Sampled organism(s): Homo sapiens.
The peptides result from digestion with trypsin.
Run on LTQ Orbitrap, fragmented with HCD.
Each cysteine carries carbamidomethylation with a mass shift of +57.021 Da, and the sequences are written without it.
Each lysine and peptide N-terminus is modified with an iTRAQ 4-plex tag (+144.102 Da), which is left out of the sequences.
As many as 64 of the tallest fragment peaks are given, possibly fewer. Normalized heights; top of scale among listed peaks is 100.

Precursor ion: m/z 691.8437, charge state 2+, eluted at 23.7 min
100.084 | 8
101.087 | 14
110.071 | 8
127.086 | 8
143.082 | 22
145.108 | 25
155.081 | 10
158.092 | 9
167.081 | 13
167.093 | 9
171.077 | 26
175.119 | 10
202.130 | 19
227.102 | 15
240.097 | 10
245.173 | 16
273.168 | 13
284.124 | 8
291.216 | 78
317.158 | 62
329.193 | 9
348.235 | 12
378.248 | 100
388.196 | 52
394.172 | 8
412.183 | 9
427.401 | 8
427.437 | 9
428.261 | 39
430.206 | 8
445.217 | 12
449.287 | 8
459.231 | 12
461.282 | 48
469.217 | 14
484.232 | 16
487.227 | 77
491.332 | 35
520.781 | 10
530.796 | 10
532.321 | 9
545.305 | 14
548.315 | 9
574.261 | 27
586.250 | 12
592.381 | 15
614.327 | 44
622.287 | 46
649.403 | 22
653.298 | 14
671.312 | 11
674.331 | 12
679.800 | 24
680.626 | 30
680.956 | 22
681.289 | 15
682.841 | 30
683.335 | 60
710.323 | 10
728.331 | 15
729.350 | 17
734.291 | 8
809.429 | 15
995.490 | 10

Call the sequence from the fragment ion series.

The uncharged mass of the precursor at m/z 691.8437 (2+) is 1381.673 Da.

The y series goes from the C-terminus, and its starting value is water plus a proton (19.018):
y1 291.216: +272.198 = K(+144.10)
y2 378.248: +87.032 = S
y3 491.332: +113.084 = L/I
y4 592.381: +101.049 = T
y5 649.403: +57.022 = G
y6 809.429: +160.026 = C(+57.02)
y(n) 995.490: +186.061 = a gap that may be W, or A + D, or E + G (this step gives no order)
MH+ minus the last y ion: 387.19 = a gap that may be D + Q, or E + N, or G + W, after taking off the terminal +144.10 (this step gives no order)

b ions, from the N-terminus, starting at a proton (1.007):
b1 273.168: +272.161 = Q with the terminal +144.10
b2 388.196: +115.028 = D
b3 445.217: +57.021 = G
b4 574.261: +129.044 = E
b5 734.291: +160.030 = C(+57.02)

The sequence assigned to this spectrum is QDGECGTLSK, and its computed mass is 1381.675 Da. The ladders do not distinguish L from I.

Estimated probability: 0.99
Annotated peaks: 145.108 = cleaved tag, 245.173 = a1, 273.168 = b1, 291.216 = y1, 378.248 = y2, 388.196 = b2, 445.217 = b3, 491.332 = y3, 574.261 = b4, 592.381 = y4, 649.403 = y5, 682.841 = precursor-H2O^2, 683.335 = precursor-NH3^2, 734.291 = b5, 809.429 = y6, 995.490 = y8